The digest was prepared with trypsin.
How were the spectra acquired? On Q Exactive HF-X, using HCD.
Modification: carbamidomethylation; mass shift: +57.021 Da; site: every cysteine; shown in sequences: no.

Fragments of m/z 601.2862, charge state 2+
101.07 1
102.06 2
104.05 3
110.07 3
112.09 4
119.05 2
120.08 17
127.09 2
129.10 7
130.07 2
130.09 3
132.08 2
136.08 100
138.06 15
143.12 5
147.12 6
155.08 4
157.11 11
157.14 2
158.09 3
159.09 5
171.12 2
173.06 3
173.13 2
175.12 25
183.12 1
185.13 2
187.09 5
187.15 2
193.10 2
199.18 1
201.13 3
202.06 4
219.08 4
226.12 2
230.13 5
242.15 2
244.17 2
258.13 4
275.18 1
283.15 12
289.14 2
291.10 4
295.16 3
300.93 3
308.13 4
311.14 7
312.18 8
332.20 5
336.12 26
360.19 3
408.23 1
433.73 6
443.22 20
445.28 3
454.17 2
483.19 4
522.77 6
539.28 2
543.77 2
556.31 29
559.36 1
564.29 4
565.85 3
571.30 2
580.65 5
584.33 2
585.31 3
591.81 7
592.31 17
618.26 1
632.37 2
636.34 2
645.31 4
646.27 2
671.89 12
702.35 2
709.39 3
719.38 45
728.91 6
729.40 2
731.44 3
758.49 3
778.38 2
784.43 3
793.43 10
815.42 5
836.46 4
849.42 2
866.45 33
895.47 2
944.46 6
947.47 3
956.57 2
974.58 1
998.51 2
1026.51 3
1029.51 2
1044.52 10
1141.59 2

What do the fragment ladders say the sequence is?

The neutral mass calculated from the precursor m/z 601.2862 and charge 2+ is 1200.558 Da.

The y ladder begins at 19.018 (water plus a proton) and is read from the C-terminus:
y1 175.12: +156.10 = R
y2 312.18: +137.06 = H
y3 443.22: +131.04 = M
y4 556.31: +113.09 = L/I
y5 719.38: +163.07 = Y
y6 866.45: +147.07 = F
y7 1029.51: +163.06 = Y
Gap between the last y ion and the whole peptide (MH+): 172.06 = a gap that could be D + G

b series, read from the N-terminus, starting from a proton (1.007):
b2 173.06: +172.05 = a gap that could be D + G
b3 336.12: +163.06 = Y
b4 483.19: +147.07 = F

Reading, N- to C-terminus: (172.05 Da)YFYLMHR (unresolved stretches are given as masses). Mass does not tell L from I, so L stands for either.

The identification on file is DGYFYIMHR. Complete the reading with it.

DG weighs 172.048, for the gap of 172.05.
Total: 1200.539 Da calculated, 1200.558 Da from the precursor.

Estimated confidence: confident
Annotation: 136.08 is imm Y, 719.38 is y5, 866.45 is y6, 556.31 is y4, 336.12 is b3, 175.12 is y1, 443.22 is y3, 120.08 is imm F, 283.15 is YF-CO internal, 157.11 is y1-H2O, 312.18 is y2, 311.14 is YF internal, 433.73 is y6++, 112.09 is imm R-NH3, 483.19 is b4, 308.13 is a3, 110.07 is imm H, 104.05 is imm M, 295.16 is y2-NH3, 360.19 is y5++, 158.09 is y1-NH3, 173.06 is b2, 702.35 is y5-NH3, 1029.51 is y7, 849.42 is y6-NH3, 543.77 is y8++, 539.28 is y4-NH3
Apparently also in the isolation window: AM(+15.99)ENPDRPFTAIIGGAK, 3+, precursor 601.98. Ions: 147.12 is y1, 219.08 is b2, 275.18 is y3, 332.20 is y4, 445.28 is y5, 974.58 is y10